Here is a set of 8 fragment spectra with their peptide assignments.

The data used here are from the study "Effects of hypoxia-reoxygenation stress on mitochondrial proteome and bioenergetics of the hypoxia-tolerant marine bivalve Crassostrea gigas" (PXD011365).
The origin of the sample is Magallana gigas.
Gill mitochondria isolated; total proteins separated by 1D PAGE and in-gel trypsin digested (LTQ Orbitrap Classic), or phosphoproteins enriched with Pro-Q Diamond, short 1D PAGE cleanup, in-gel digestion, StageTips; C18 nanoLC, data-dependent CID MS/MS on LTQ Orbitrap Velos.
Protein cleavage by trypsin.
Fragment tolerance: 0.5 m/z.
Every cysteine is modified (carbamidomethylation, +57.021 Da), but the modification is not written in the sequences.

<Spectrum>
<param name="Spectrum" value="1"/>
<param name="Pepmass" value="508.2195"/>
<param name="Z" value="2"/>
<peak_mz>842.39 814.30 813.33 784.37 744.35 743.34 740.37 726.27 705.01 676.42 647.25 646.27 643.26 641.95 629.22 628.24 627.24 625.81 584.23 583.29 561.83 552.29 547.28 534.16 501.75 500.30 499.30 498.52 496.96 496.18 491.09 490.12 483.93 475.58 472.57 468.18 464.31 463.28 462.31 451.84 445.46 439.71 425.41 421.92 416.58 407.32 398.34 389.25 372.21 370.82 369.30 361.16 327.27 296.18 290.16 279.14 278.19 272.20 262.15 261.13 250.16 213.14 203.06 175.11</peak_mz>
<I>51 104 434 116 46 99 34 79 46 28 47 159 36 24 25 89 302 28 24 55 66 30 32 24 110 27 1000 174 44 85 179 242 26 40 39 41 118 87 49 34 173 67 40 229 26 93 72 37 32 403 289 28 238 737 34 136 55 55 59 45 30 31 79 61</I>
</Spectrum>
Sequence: AMSVYCER, 0.99
Assigned peaks:
mz,ion
203.06,b2+
262.15,a3+
290.16,b3+
361.16,a4+
389.25,b4+
407.32,y6++
464.31,y3+
499.30,prec-H2O++
534.16,b5-H2O+
552.29,b5+
627.24,y4+
628.24,y4+ isotope
726.27,y5+
813.33,y6+
814.30,y6+ isotope

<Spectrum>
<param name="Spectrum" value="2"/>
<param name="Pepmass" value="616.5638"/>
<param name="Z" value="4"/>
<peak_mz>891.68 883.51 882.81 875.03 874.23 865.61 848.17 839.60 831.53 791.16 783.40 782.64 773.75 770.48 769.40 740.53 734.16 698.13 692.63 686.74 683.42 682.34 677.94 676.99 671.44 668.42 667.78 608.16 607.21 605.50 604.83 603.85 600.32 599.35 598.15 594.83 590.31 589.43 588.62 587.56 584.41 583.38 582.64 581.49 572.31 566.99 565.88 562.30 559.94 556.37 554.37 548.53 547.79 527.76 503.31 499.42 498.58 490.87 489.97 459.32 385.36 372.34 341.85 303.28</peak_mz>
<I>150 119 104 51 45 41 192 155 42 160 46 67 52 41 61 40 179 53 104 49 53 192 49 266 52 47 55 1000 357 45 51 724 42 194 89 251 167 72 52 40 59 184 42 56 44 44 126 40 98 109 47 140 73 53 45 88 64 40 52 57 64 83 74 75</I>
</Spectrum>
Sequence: KGADPNVSNNNEQTAVHIAVQTR, 0.90
Assigned peaks:
mz,ion
372.34,b4+
499.42,b10++
503.31,y4+
548.53,y10++
556.37,b11++ or y5-H2O+
565.88,y15+++
583.38,b6+
584.41,b6+ isotope
594.83,y16+++
676.99,y12++
682.34,b7+
683.42,b7+ isotope
734.16,y13++
769.40,b8+
791.16,y14++
848.17,y15++
883.51,b9+
891.68,y16++

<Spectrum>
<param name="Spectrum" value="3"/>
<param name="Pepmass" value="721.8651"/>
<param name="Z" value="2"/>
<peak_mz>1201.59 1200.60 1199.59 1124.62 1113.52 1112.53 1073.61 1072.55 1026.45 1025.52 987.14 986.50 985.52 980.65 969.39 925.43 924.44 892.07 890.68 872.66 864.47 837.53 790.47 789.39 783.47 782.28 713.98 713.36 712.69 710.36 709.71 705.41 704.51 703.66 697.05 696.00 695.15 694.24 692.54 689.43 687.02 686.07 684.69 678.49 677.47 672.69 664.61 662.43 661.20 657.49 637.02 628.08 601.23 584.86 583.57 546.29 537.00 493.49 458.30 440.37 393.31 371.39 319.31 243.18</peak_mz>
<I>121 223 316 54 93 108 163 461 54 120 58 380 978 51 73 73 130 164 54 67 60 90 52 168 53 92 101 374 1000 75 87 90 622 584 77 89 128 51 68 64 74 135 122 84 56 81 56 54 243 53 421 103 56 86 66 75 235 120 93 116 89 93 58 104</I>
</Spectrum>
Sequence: VAAESPVQDNLGSR, 0.99
Assigned peaks:
mz,ion
319.31,y3+
440.37,b5-H2O+
458.30,b5+
493.49,y9++
537.00,y10++
546.29,y5+
601.23,y11++
637.02,y12++
661.20,y6+
672.69,y13++
712.69,prec-H2O++
782.28,b8+
783.47,b8+ isotope
789.39,y7+
790.47,y7+ isotope
985.52,y9+
986.50,y9+ isotope
1072.55,y10+
1073.61,y10+ isotope
1124.62,b11+
1201.59,y11+

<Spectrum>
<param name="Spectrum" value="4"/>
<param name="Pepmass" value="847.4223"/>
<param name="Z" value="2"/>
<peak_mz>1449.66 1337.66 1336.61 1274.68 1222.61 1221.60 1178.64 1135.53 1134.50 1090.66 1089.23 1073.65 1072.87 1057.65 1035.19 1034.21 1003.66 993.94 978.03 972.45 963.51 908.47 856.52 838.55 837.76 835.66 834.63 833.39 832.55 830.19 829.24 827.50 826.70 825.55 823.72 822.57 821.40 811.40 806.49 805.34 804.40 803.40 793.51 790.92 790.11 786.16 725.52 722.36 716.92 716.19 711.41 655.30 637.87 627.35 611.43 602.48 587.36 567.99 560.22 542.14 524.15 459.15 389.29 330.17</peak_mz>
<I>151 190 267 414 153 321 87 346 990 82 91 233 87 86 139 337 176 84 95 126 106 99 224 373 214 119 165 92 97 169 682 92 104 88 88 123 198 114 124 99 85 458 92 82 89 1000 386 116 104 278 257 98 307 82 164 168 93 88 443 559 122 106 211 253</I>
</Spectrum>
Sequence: LMLDSPEDAEYIVAK, 0.99
Assigned peaks:
mz,ion
330.17,a3+
542.14,b5-H2O+
560.22,b5+
567.99,y10++
611.43,y11++
722.36,y6+
725.52,y13++
793.51,y7+
838.55,prec-H2O++
908.47,y8+
972.45,b9+
1134.50,y10+
1135.53,y10+ isotope
1221.60,y11+
1222.61,y11+ isotope
1336.61,y12+
1337.66,y12+ isotope
1449.66,y13+

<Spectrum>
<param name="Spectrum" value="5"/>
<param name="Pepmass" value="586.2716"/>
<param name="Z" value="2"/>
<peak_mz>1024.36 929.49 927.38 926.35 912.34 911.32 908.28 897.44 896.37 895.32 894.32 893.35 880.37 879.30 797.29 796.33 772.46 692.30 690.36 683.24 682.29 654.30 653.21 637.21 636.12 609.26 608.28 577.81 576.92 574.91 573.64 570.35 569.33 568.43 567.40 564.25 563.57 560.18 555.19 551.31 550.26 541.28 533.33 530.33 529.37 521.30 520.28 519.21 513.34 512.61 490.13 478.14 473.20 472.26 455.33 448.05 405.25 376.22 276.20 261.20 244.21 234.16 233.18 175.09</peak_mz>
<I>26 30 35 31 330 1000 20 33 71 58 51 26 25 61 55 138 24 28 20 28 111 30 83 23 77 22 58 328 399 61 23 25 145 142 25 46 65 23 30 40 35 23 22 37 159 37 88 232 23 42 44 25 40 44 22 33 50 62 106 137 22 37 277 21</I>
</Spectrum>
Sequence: FIDNYNETR, 0.99
Assigned peaks:
mz,ion
175.09,y1+
233.18,a2+
261.20,b2+
276.20,y2+
376.22,b3+
405.25,y3+
472.26,b4-H2O+
490.13,b4+
519.21,y4+
520.28,y4+ isotope
576.92,prec-H2O++
653.21,b5+
654.30,b5+ isotope
682.29,y5+
683.24,y5+ isotope
796.33,y6+
797.29,y6+ isotope
879.30,b7-NH3+
880.37,b7-NH3+ isotope
893.35,y7-H2O+
894.32,y7-NH3+
896.37,b7+
897.44,b7+ isotope
911.32,y7+
912.34,y7+ isotope
1024.36,y8+

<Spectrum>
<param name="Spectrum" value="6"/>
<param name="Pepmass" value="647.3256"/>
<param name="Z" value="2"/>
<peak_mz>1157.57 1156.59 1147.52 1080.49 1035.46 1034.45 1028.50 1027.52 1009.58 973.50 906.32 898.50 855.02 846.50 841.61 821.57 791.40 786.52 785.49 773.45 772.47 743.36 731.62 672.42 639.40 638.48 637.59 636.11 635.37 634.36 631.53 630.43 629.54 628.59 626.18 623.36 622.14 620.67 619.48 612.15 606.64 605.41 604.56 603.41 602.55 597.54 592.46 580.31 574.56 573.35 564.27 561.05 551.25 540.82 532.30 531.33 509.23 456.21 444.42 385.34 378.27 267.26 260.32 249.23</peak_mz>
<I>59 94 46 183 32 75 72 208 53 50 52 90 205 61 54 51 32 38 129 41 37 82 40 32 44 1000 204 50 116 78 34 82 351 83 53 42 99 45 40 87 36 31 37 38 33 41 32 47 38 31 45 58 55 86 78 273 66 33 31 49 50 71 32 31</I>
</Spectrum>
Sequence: HEELYAYQLK, 0.99
Assigned peaks:
mz,ion
249.23,b2-H2O+
260.32,y2+
378.27,b3-H2O+
509.23,b4+
551.25,y4+
638.48,prec-H2O++
672.42,b5+
743.36,b6+
785.49,y6+
786.52,y6+ isotope
898.50,y7+
906.32,b7+
1009.58,y8-H2O+
1027.52,y8+
1028.50,y8+ isotope
1034.45,b8+
1035.46,b8+ isotope
1147.52,b9+
1156.59,y9+
1157.57,y9+ isotope

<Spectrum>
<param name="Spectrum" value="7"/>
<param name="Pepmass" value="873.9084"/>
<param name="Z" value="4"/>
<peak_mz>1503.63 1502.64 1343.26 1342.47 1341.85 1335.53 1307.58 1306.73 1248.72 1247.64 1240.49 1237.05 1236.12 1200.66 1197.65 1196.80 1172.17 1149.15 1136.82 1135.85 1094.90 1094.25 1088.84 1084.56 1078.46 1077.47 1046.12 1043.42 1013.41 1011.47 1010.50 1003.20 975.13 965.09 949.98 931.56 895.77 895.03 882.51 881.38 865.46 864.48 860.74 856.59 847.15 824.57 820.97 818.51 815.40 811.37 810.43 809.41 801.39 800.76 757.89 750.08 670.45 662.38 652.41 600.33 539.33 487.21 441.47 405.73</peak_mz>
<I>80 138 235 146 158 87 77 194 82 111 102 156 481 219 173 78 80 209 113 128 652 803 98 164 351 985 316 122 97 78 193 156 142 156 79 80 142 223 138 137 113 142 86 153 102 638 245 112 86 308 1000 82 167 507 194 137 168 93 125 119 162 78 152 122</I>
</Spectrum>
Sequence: LVPDPDAEKPKDWDEEMDGEWEAPLIENPK, 0.90
Assigned peaks:
mz,ion
405.73,y7++
441.47,y8++
487.21,y4+
600.33,y5+
809.41,a8+
810.43,y7+
811.37,y7+ isotope
864.48,y8-NH3+
881.38,y8+
1010.50,y9+
1011.47,y9+ isotope
1046.12,b27+++
1084.56,b19++
1094.90,y18++
1149.15,b20++
1196.80,y10+
1306.73,b22++
1342.47,b23++

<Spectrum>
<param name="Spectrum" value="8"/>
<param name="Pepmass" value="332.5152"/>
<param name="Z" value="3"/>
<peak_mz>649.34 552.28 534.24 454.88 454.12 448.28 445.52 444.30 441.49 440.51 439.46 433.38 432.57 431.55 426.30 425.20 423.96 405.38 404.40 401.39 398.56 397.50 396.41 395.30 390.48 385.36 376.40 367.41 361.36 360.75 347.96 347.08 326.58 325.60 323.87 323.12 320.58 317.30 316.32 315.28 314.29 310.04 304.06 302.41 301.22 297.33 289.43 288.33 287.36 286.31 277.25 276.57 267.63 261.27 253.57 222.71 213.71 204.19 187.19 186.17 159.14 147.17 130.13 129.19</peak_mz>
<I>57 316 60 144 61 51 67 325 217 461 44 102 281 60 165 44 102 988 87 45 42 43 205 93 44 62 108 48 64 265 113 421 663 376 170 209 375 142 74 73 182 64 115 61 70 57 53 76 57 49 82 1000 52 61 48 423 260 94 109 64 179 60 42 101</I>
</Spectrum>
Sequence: SVHIDPATR, 0.95
Assigned peaks:
mz,ion
159.14,a2+
187.19,b2+
222.71,y4++
276.57,b5++
325.60,b6++
326.58,prec-H2O+++
347.08,y3+
360.75,b7++
396.41,y7-H2O++
405.38,y7++
444.30,y4+
454.88,y8++
552.28,b5+
649.34,b6+